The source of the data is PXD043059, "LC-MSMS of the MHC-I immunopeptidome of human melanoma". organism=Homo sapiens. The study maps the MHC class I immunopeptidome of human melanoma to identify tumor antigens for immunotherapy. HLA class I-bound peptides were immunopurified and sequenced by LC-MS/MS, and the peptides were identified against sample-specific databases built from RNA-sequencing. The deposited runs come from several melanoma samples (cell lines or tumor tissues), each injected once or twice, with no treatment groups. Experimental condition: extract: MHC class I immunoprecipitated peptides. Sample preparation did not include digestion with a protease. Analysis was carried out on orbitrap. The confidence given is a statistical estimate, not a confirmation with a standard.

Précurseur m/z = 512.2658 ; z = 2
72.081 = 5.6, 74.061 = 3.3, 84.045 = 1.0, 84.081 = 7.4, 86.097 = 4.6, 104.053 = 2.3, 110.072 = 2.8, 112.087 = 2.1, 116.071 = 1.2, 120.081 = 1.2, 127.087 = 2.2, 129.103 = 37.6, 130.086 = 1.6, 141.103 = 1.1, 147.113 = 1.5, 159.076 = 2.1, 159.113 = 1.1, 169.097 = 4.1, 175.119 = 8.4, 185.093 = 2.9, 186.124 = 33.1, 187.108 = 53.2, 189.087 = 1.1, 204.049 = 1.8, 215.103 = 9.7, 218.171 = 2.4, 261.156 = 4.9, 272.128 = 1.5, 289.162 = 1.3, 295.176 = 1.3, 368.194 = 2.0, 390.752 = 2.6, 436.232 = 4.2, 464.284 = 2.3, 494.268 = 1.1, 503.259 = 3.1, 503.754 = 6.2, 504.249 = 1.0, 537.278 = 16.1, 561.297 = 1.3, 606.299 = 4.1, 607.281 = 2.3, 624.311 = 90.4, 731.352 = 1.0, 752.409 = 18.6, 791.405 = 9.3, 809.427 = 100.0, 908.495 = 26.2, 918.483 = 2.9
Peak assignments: 175.12 -> y1 | 289.16 -> y2 | 436.23 -> y3 | 537.28 -> y4 | 624.31 -> y5 | 752.41 -> y6 | 809.43 -> y7 | 908.50 -> y8 | 215.10 -> b2 | 272.13 -> b3 | 368.19 -> b7++ | 606.30 -> y5-H2O | 607.28 -> y5-NH3 | 187.11 -> a2 | 503.26 -> precursor-H2O++ | 503.75 -> precursor-NH3++ | 186.12 -> internal GK | 189.09 -> internal ST | 72.08 -> immonium V | 74.06 -> immonium T | 84.08 -> immonium K-NH3 | 112.09 -> immonium R-NH3 | 120.08 -> immonium F
Assignment: DVGKSTFNR
Confidence: 99%
Close rivals: none
Modified residues: none; Calculated monoisotopic mass: 1022.5145 Da; Precursor mass error: +2.5 ppm; Bond coverage: 8 of 8; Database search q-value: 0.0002; Organism: Homo sapiens; Precursor neutral mass: 1022.517 Da; Residues whose order the peaks leave open: none